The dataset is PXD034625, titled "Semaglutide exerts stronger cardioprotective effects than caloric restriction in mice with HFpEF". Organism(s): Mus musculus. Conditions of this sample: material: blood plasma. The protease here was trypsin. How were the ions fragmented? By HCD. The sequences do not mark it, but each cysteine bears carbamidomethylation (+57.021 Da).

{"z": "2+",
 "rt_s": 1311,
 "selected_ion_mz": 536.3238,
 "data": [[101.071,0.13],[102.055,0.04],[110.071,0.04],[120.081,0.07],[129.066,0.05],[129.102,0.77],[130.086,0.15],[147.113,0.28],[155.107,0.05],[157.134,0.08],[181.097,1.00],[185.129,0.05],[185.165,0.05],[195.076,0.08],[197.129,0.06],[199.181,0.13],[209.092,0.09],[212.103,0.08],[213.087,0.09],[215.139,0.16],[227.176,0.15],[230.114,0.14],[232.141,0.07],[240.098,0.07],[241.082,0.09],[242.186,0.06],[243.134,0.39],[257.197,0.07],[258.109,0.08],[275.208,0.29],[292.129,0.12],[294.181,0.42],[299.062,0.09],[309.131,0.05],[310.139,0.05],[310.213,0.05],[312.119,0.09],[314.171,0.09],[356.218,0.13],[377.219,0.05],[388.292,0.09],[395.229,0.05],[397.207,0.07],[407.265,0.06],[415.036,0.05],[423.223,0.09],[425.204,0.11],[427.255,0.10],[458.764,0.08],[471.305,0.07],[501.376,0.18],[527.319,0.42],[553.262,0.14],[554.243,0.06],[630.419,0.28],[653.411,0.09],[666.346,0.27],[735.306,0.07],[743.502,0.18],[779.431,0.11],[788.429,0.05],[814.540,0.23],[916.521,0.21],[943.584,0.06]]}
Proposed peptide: QEALELIKK (99%)
PTMs: none; Monoisotopic mass: 1070.6336 Da; Explained intensity: 51%; Bonds covered: 8 of 8; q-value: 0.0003; Source protein: Complement C3 (C3, P01027); Taxon: Mus musculus; Measured neutral mass: 1070.633 Da
Labelled peaks:
129.102  y1-H2O
527.319  prec-H2O++
275.208  y2
630.419  y5
147.113  y1
666.346  b6-H2O
814.540  y7
743.502  y6
501.376  y4
130.086  y1-NH3
230.114  a2
553.262  b5-H2O
356.218  internal LEL
101.071  a1
779.431  b7-H2O
425.204  b4-NH3
427.255  internal ALEL
388.292  y3
241.082  b2-NH3
314.171  internal EAL
312.119  b3-NH3
258.109  b2
240.098  b2-H2O
257.197  y2-H2O
943.584  y8
554.243  b5-NH3
102.055  imm(E)